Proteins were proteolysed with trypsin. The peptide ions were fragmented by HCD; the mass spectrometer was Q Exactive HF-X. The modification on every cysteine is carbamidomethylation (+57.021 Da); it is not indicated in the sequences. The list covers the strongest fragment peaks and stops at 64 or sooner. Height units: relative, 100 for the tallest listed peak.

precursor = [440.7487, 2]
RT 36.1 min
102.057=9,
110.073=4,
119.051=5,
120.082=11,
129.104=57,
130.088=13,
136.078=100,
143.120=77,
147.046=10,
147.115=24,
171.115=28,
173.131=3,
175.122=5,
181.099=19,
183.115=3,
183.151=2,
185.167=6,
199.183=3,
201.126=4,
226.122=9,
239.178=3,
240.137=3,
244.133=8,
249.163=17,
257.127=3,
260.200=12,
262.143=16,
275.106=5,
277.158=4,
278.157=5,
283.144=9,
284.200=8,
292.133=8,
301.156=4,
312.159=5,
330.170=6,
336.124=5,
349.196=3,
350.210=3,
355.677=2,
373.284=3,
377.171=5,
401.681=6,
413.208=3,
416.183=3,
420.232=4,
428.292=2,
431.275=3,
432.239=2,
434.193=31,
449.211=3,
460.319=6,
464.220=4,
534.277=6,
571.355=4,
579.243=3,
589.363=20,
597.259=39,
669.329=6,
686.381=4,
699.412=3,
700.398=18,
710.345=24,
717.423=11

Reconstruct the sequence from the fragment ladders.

The neutral mass is 879.483 Da for the 2+ precursor at m/z 440.7487.

Stepping through the y ions from the C-terminus, beginning from water plus a proton (19.018):
y1 147.115: +128.097 = K
y2 260.200: +113.085 = L/I
y3 373.284: +113.084 = L/I
y4 460.319: +87.035 = S
y5 589.363: +129.044 = E
y6 717.423: +128.060 = Q
From the final y ion to the full peptide (MH+): 163.07 = Y

This spectrum was matched to YQESILK, which has a computed mass of 879.470 Da. The mass differences alone cannot distinguish L from I.

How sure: 99%
Matched peaks: Imm-E (102.057); y1-H2O (129.104); y1-NH3 (130.088); Imm-Y (136.078); y1 (147.115); y2 (260.200); b2-NH3 (275.106); b2 (292.133); internal ESI-H2O (312.159); internal ESI (330.170); y6-H2O^2 (350.210); y3 (373.284); parent-NH3^2 (432.239); y4 (460.319); y5-H2O (571.355); y5 (589.363); y6-H2O (699.412); y6-NH3 (700.398); y6 (717.423)
Likely co-fragmented peptide: GILYGDKD, charge 2, m/z 440.73; its peaks: b2 (171.115); y2 (262.143); b3 (284.200); y3 (377.171); y4 (434.193); y5 (597.259); y6 (710.345)